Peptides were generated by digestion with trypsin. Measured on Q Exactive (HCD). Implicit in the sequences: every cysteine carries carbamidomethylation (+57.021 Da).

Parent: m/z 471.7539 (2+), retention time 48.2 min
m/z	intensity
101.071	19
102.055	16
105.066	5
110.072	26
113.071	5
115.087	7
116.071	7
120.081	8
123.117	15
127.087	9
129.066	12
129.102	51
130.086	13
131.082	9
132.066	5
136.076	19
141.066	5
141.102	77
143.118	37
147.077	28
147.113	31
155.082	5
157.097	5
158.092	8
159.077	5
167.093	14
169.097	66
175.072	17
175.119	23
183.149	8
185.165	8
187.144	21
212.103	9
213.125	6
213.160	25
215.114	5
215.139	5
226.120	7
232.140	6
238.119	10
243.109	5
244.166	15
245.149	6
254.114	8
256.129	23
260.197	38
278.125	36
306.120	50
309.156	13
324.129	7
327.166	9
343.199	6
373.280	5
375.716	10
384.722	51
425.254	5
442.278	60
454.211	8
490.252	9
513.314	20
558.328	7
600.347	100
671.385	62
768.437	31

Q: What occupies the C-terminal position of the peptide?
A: Residue: arginine (R).

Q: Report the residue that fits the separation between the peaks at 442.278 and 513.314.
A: The observed gap, 71.036, agrees with the residue mass of alanine (A), 71.037.

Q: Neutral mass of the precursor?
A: Mass (neutral) 941.493 Da, computed as (m/z − 1.00728) × 2.

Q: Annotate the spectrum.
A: 175.119: y1 +R; 232.140: y2 +G; 442.278: y4 +PI; 513.314: y5 +A; 600.347: y6 +S; 671.385: y7 +A; 768.437: y8 +P; 384.722: y8 2+; 175.072: b2 +SS; 158.092: y1-NH3; 215.114: y2-NH3; 425.254: y4-NH3; 375.716: y8-H2O 2+; 254.114: b3-H2O; 147.077: a2; 238.119: int SPA-H2O; 256.129: int SPA; 327.166: int PASA

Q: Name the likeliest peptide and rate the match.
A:
1) SSPASAPIGR, probability 0.99